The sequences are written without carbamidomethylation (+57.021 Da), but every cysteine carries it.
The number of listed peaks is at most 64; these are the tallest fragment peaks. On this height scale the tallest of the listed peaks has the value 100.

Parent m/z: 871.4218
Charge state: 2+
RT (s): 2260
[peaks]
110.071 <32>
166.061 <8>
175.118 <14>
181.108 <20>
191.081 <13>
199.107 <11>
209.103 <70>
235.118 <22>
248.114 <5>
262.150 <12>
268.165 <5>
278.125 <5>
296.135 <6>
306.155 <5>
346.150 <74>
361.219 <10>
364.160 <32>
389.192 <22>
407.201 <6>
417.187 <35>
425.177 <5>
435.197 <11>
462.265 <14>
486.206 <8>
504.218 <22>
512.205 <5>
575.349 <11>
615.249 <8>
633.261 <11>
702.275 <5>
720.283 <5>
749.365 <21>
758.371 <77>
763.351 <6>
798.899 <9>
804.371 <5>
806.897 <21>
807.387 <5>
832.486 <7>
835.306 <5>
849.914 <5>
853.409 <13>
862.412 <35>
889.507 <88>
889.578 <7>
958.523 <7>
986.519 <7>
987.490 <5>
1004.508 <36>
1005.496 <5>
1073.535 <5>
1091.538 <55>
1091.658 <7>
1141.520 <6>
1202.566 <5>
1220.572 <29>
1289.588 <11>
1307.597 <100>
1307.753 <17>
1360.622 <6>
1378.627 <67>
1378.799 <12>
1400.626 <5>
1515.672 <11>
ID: EPHASESN(+0.98)GGSILTVSR (prob. 0.99)
Mods: deamidation on N8
From protein: T-lymphocyte surface antigen Ly-9 (LY9, Q9HBG7)
Measured neutral mass: 1740.829 Da
Peak labels: y1 = 175.118, y2 = 262.150, y3 = 361.219, y4 = 462.265, y5 = 575.349, y8 = 832.486, y9 = 889.507, y15(2+) = 758.371, y16(2+) = 806.897, b3 = 364.160, b4 = 435.197, y10-H2O = 986.519, y15-H2O(2+) = 749.365, b3-H2O = 346.150, b4-H2O = 417.187, b5-H2O = 504.218, b6-H2O = 633.261, a2 = 199.107, a4 = 407.201, precursor-H2O(2+) = 862.412, internal HA-CO = 181.108, internal HA = 209.103, internal PH = 235.118, internal HAS-H2O = 278.125, internal HAS = 296.135, internal PHA = 306.155, internal HASE = 425.177, immonium H = 110.071

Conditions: Source species: Homo sapiens. The sample: clinical group: histologically normal; time: adult; material: CD8+ T cells; extract: basic reversed-phase peptide fractionation; method: basic reversed-phase fractionation, LTQ Orbitrap Elite; fraction: 26. The digesting enzyme was trypsin. Precursors were fragmented using HCD.